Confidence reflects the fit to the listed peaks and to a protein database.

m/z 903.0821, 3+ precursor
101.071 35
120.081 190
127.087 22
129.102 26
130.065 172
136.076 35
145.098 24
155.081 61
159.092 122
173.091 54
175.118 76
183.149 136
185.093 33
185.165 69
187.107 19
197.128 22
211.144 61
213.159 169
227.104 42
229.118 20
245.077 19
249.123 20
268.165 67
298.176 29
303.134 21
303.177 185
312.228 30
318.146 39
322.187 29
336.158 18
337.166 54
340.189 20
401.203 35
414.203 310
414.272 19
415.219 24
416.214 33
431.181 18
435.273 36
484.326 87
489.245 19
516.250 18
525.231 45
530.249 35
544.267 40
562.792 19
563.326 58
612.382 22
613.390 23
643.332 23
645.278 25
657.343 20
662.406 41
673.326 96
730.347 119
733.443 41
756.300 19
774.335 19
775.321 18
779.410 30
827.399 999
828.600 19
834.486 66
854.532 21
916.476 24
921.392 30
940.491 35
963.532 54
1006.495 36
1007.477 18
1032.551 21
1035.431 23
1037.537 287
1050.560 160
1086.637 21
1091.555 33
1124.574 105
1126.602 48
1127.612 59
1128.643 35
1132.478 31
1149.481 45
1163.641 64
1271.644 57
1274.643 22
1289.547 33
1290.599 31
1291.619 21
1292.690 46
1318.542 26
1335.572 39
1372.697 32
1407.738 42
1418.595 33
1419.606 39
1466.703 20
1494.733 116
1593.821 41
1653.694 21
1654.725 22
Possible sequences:
1. ATLDEDEFNNWTFSPIPGPSADQR, firm, 99%
Formula: C119H171N31O42 | Neutral mass: 2706.224 Da | Order taken from the database: A1-T2, L3-D4, E7-F8, P19-S20, A21-D22
Peak annotations:
175.12 y1 +R
303.18 y2 +Q
489.25 y4 +AD
673.33 y6 +PS
337.17 y6 2+
730.35 y7 +G
827.40 y8 +P
414.20 y8 2+
940.49 y9 +I
1037.54 y10 +P
1124.57 y11 +S
562.79 y11 2+
1271.64 y12 +F
1372.70 y13 +T
173.09 b2 +AT
401.20 b4 +LD
530.25 b5 +E
645.28 b6 +D
921.39 b8 +EF
1035.43 b9 +N
1149.48 b10 +N
1335.57 b11 +W
155.08 b2-H2O
268.17 b3-H2O
756.30 b7-H2O
1318.54 b11-NH3
1418.60 b12-H2O
1653.69 b14-NH3
145.10 a2
183.15 internal PI-CO
185.09 internal SP
211.14 internal PI
229.12 internal LD
245.08 internal DE
249.12 internal TF
298.18 internal SPI
318.15 internal TFS-H2O
336.16 internal TFS
525.23 internal PGPSAD
101.07 Imm-Q
120.08 Imm-F
159.09 Imm-W
1419.61 b12-H2O M+1
Likely interfering peptide: VLVSDELSETAVQIFR [z=2] - b2 213.16, b3 312.23, y2 322.19, y3 435.27, b6 643.33, y5 662.41, y6 733.44, y7 834.49, y8 963.53, y9 1050.56, y10 1163.64, y11 1292.69, y14 1593.82

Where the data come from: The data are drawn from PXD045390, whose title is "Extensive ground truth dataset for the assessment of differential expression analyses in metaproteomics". The peptides come from proteins digested with trypsin. MS instrument: Orbitrap Exploris 480 | fragmentation: HCD.